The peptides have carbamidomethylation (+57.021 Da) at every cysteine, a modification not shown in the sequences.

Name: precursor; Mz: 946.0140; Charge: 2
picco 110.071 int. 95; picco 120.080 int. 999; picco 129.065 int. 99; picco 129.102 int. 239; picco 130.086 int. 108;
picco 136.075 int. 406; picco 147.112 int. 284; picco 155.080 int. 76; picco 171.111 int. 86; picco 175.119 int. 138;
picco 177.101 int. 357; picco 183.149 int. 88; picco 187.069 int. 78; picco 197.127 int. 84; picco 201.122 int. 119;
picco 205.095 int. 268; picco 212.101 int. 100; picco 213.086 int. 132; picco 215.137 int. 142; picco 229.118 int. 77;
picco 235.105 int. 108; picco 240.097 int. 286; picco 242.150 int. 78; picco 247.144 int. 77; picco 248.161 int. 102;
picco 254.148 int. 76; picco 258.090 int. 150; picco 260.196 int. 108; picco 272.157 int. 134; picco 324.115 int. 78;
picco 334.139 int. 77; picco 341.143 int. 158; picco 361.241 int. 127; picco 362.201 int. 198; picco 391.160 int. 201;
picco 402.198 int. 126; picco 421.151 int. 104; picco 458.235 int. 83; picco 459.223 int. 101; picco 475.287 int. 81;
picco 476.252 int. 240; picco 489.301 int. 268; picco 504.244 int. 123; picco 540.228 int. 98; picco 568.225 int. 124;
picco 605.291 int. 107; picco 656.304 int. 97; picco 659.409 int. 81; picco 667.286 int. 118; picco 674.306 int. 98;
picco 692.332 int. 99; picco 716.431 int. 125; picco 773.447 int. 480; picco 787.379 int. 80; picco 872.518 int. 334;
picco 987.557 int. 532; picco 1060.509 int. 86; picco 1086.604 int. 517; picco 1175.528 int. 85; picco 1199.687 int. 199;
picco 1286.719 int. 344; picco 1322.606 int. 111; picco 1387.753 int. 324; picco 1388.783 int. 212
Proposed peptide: GFEGLTSLVDVGGGIGATLK, 0.99
Calculated mass: 1890.0098 Da | Precursor mass error: +1.9 ppm | Cleavages seen: 16 of 19 | Precursor neutral mass: 1890.013 Da | Order taken from the database: G1-F2, G14-I15, G16-A17
Peak assignments: immonium F at 120.08 | y11 at 987.56 | y12 at 1086.60 | y9 at 773.45 | a2 at 177.10 | y14 at 1286.72 | y10 at 872.52 | y15 at 1387.75 | y1 at 147.11 | y5 at 489.30 | b2 at 205.10 | a5 at 476.25 | y1-H2O at 129.10 | b4 at 391.16 | y13 at 1199.69 | LT internal at 215.14 | GLT internal at 272.16 | y3 at 361.24 | y8 at 716.43 | b5 at 504.24 | SL internal at 201.12 | y2 at 260.20 | y1-NH3 at 130.09 | b6 at 605.29 | b7 at 692.33 | GA internal at 129.07 | b7-H2O at 674.31 | GL internal at 171.11 | LT-H2O internal at 197.13 | y7 at 659.41 | EG internal at 187.07 | IGA internal at 242.15 | b3 at 334.14 | GLT-H2O internal at 254.15

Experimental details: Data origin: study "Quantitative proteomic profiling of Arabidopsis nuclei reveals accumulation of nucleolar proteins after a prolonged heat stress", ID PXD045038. Source organism: Arabidopsis thaliana. Conditions of this sample: strain: Col-0; material: seedling nuclei; time: 15-day-old seedlings; medium: MS medium with 1% sucrose; extract: nuclear protein extract. The digestion used trypsin. The measurements were made on Q Exactive Plus.